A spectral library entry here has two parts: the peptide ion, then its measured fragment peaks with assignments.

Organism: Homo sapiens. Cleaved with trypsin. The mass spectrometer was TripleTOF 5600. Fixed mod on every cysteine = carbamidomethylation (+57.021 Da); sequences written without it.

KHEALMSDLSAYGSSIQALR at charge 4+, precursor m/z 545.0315
mz 86.097 | abundance 21 | assignment Imm-L/I
mz 104.055 | abundance 6 | assignment Imm-M
mz 119.049 | abundance 7
mz 120.081 | abundance 6
mz 136.074 | abundance 40 | assignment Imm-Y
mz 173.129 | abundance 8 | assignment int LS-28
mz 175.117 | abundance 15 | assignment y1
mz 201.123 | abundance 7 | assignment int LS
mz 207.113 | abundance 7
mz 235.102 | abundance 6
mz 266.162 | abundance 11 | assignment b2
mz 267.106 | abundance 7
mz 288.204 | abundance 7 | assignment y2
mz 316.163 | abundance 6
mz 320.130 | abundance 7
mz 338.141 | abundance 9
mz 359.227 | abundance 10
mz 359.246 | abundance 25 | assignment y3
mz 451.227 | abundance 11
mz 469.293 | abundance 10 | assignment y4-18
mz 470.267 | abundance 18 | assignment y4-17
mz 487.299 | abundance 100 | assignment y4
mz 488.320 | abundance 7
mz 490.253 | abundance 6
mz 491.230 | abundance 7
mz 513.763 | abundance 8
mz 535.281 | abundance 6
mz 547.769 | abundance 17 | assignment b10-18^2
mz 556.775 | abundance 8 | assignment b10^2
mz 572.363 | abundance 6
mz 578.331 | abundance 9
mz 579.328 | abundance 15 | assignment b5
mz 582.289 | abundance 6
mz 583.292 | abundance 8 | assignment b11-18^2
mz 592.297 | abundance 13 | assignment b11^2
mz 600.380 | abundance 31 | assignment y5
mz 600.402 | abundance 12
mz 648.354 | abundance 8
mz 670.391 | abundance 6 | assignment y6-17
mz 687.410 | abundance 17 | assignment y6
mz 688.442 | abundance 8
mz 702.326 | abundance 9 | assignment b13^2
mz 710.367 | abundance 7 | assignment b6
mz 711.358 | abundance 11
mz 766.326 | abundance 6
mz 774.430 | abundance 7
mz 774.456 | abundance 21 | assignment y7
mz 785.342 | abundance 6
mz 795.463 | abundance 6
mz 814.454 | abundance 6 | assignment y8-17
mz 831.437 | abundance 9
mz 831.457 | abundance 7
mz 831.478 | abundance 19 | assignment y8
mz 832.452 | abundance 10
mz 894.421 | abundance 8 | assignment b8-18
mz 912.430 | abundance 12 | assignment b8
mz 913.405 | abundance 8
mz 913.455 | abundance 7
mz 981.443 | abundance 7
mz 994.520 | abundance 5 | assignment y9
mz 1042.606 | abundance 7
mz 1052.501 | abundance 6
mz 1094.544 | abundance 10 | assignment b10-18
mz 1166.578 | abundance 7
mz 1183.593 | abundance 8 | assignment b11
Reliability: 99%

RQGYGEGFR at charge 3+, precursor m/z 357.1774
mz 102.054 | abundance 5 | assignment Imm-E
mz 120.081 | abundance 4 | assignment Imm-F
mz 136.075 | abundance 31 | assignment Imm-Y
mz 141.101 | abundance 6
mz 159.077 | abundance 4 | assignment int GE-28
mz 159.111 | abundance 25
mz 169.098 | abundance 4
mz 170.045 | abundance 3
mz 175.119 | abundance 12 | assignment y1
mz 177.107 | abundance 3
mz 187.071 | abundance 9 | assignment int GE
mz 187.107 | abundance 11
mz 193.098 | abundance 5
mz 239.134 | abundance 14
mz 245.627 | abundance 3 | assignment y4-18^2
mz 253.131 | abundance 4 | assignment b4^2
mz 274.142 | abundance 4
mz 281.639 | abundance 3 | assignment b5^2
mz 283.142 | abundance 5 | assignment y5^2
mz 284.119 | abundance 4
mz 285.160 | abundance 3
mz 285.173 | abundance 11 | assignment b2
mz 295.175 | abundance 9
mz 305.161 | abundance 3 | assignment y2-17
mz 314.195 | abundance 10 | assignment a3
mz 317.218 | abundance 3
mz 322.189 | abundance 9 | assignment y2
mz 325.161 | abundance 6 | assignment b3-17
mz 342.190 | abundance 66 | assignment b3
mz 343.203 | abundance 3
mz 344.174 | abundance 3
mz 351.183 | abundance 5
mz 351.504 | abundance 3 | assignment parent-17^3
mz 379.212 | abundance 100 | assignment y3
mz 380.200 | abundance 5
mz 442.256 | abundance 72
mz 460.236 | abundance 4
mz 469.748 | abundance 9
mz 477.263 | abundance 15 | assignment a4
mz 487.293 | abundance 5
mz 490.247 | abundance 9 | assignment y4-18
mz 505.236 | abundance 14
mz 505.255 | abundance 41 | assignment b4
mz 505.766 | abundance 3
mz 506.267 | abundance 4
mz 508.250 | abundance 17 | assignment y4
mz 508.267 | abundance 10
mz 534.288 | abundance 5
mz 545.252 | abundance 3 | assignment b5-17
mz 547.265 | abundance 16 | assignment y5-18
mz 547.289 | abundance 4
mz 562.273 | abundance 48 | assignment b5
mz 563.292 | abundance 3
mz 565.274 | abundance 84 | assignment y5
mz 566.292 | abundance 4
mz 576.363 | abundance 3
mz 600.391 | abundance 6
mz 640.357 | abundance 3
mz 691.328 | abundance 3 | assignment b6
mz 715.386 | abundance 4
mz 715.410 | abundance 13
mz 715.435 | abundance 7
mz 786.454 | abundance 20
Reliability: 99%

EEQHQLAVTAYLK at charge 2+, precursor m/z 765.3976
mz 110.069 | abundance 29 | assignment Imm-H
mz 136.076 | abundance 25 | assignment Imm-Y
mz 213.085 | abundance 26
mz 249.097 | abundance 33
mz 249.164 | abundance 23
mz 260.200 | abundance 62 | assignment y2
mz 266.130 | abundance 29
mz 316.174 | abundance 25
mz 377.159 | abundance 25
mz 387.152 | abundance 25 | assignment b3
mz 423.258 | abundance 50 | assignment y3
mz 478.196 | abundance 25
mz 494.284 | abundance 25
mz 494.316 | abundance 27
mz 496.222 | abundance 54
mz 506.195 | abundance 25 | assignment b4-18
mz 524.210 | abundance 46 | assignment b4
mz 540.336 | abundance 22
mz 548.309 | abundance 22
mz 567.305 | abundance 29
mz 572.335 | abundance 29 | assignment y10^2
mz 595.341 | abundance 45 | assignment y5
mz 627.855 | abundance 35 | assignment y11-17^2
mz 632.353 | abundance 29
mz 634.258 | abundance 58 | assignment b5-18
mz 652.263 | abundance 84 | assignment b5
mz 694.418 | abundance 63 | assignment y6
mz 747.343 | abundance 63 | assignment b6-18
mz 747.891 | abundance 25
mz 756.391 | abundance 100 | assignment parent-18^2
mz 756.427 | abundance 66
mz 756.874 | abundance 49 | assignment parent-17^2
mz 756.918 | abundance 23
mz 812.432 | abundance 25
mz 814.491 | abundance 22
mz 815.471 | abundance 25
mz 818.379 | abundance 41 | assignment b7-18
mz 819.364 | abundance 44 | assignment b7-17
mz 829.447 | abundance 26
mz 836.385 | abundance 50 | assignment b7
mz 836.411 | abundance 54
mz 878.521 | abundance 50 | assignment y8
mz 878.561 | abundance 58
mz 902.529 | abundance 23
mz 917.452 | abundance 29 | assignment b8-18
mz 935.455 | abundance 52 | assignment b8
mz 954.558 | abundance 37
mz 989.593 | abundance 22
mz 1006.550 | abundance 33
mz 1006.587 | abundance 33 | assignment y9
mz 1006.621 | abundance 62
mz 1018.503 | abundance 33 | assignment b9-18
mz 1019.481 | abundance 22 | assignment b9-17
mz 1036.516 | abundance 29 | assignment b9
mz 1089.539 | abundance 53 | assignment b10-18
mz 1089.580 | abundance 25
mz 1143.677 | abundance 34
mz 1144.637 | abundance 27
mz 1270.610 | abundance 33 | assignment b11
Reliability: 99%